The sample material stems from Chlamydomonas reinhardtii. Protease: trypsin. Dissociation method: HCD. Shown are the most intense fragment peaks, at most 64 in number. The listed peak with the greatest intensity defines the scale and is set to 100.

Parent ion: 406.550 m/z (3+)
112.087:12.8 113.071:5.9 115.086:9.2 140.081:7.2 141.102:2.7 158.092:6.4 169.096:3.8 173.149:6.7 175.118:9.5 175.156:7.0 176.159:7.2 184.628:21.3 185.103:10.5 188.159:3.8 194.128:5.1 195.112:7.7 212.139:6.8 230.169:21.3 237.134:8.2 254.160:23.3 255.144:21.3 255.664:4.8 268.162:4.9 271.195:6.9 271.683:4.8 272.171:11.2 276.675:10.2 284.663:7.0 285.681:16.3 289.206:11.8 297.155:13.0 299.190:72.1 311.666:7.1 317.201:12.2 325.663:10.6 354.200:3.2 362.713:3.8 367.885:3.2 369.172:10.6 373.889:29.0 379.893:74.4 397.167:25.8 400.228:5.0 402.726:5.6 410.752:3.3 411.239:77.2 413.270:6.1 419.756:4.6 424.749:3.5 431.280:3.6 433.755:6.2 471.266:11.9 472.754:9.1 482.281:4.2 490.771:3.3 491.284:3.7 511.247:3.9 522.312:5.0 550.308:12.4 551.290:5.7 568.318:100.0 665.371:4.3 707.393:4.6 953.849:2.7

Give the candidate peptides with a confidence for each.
{"[TMT6plex]-S[Phospho]PRPAQPR": "99%"}

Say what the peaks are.
m/z 175.118: y1
m/z 272.171: y2
m/z 400.228: y3
m/z 471.266: y4
m/z 568.318: y5
m/z 284.663: y5²⁺
m/z 362.713: y6²⁺
m/z 411.239: y7²⁺
m/z 397.167: b1
m/z 325.663: b3²⁺
m/z 158.092: y1-NH3
m/z 254.160: y2-H2O
m/z 255.144: y2-NH3
m/z 551.290: y5-NH3
m/z 707.393: y6-NH3
m/z 354.200: y6-NH3²⁺
m/z 402.726: y7-NH3²⁺
m/z 276.675: b3-H3PO4²⁺
m/z 424.749: b6-H3PO4²⁺
m/z 369.172: a1
m/z 373.889: precursor-H3PO4³⁺
m/z 141.102: int(PA-CO)
m/z 169.096: int(PA)
m/z 297.155: int(PAQ)
m/z 550.308: int(PRPAQ)
m/z 112.087: imm R-NH3
m/z 230.169: tag ion